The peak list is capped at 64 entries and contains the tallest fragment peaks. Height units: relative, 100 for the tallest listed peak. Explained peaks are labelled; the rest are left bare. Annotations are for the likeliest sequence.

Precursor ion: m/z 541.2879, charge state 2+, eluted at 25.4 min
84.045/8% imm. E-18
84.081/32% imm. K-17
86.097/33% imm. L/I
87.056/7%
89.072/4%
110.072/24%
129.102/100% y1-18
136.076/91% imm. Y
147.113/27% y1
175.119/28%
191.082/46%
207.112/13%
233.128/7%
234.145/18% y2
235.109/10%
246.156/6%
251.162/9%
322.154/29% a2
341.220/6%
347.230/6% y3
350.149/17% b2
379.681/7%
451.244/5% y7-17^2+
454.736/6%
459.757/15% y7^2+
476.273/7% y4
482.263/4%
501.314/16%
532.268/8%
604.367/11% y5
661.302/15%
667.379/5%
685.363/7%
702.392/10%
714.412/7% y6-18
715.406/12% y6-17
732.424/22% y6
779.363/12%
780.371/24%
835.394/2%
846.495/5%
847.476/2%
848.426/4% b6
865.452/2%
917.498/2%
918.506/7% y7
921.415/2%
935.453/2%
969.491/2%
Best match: YWQKEISK (confidence 0.99)
PTMs: none | Elemental formula: C51H76N12O14 | Calculated monoisotopic mass: 1080.5604 Da | Intensity explained: 61% | Organism: Mus musculus | Neutral mass: 1080.561 Da

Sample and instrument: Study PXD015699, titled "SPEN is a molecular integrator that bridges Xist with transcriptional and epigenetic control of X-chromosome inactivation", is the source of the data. Sample origin: Mus musculus. Experimental condition: material: nuclear extract; extract: GFP-trap immunoprecipitate. Digestion of the proteins employed trypsin. Precursors were fragmented using HCD; instrument: Q Exactive HF-X.